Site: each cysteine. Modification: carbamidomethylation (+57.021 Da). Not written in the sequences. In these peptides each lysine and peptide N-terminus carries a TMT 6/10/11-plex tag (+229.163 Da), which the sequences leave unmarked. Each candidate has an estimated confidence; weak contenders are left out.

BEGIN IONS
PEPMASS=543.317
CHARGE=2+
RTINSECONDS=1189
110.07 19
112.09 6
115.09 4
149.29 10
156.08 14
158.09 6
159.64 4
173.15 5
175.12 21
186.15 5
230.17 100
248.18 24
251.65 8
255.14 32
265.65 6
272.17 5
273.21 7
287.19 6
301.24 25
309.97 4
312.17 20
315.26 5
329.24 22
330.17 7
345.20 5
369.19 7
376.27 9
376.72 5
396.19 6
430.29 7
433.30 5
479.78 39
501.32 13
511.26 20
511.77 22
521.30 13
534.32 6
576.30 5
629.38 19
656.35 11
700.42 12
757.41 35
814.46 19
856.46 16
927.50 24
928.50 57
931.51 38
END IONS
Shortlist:
  VTAQAGGPR [99%]
Mods: only the fixed ones
Molecular formula: C43[13C]4H81N14[15N]O14
Calculated monoisotopic mass: 1084.6192 Da
Explained intensity: 44%
Backbone bonds with an ion: 7 of 8
Organism: Mus musculus
Assigned peaks: 175.12 = y1; 272.17 = y2; 656.35 = y7; 329.24 = b1; 430.29 = b2; 501.32 = b3; 629.38 = b4; 700.42 = b5; 814.46 = b7; 158.09 = y1-NH3; 255.14 = y2-NH3; 312.17 = y3-NH3; 369.19 = y4-NH3; 301.24 = a1; 534.32 = precursor-H2O++; 112.09 = immonium R-NH3; 230.17 = cleaved tag

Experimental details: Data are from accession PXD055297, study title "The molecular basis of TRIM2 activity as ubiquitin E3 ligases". Organisms in this study: Homo sapiens and Mus musculus. Sample details: method: TMT isobaric labelling, high pH reversed-phase fractionation, nanoLC-MS/MS DDA; fraction: fraction 7. Proteolysis: trypsin. Dissociation method: HCD.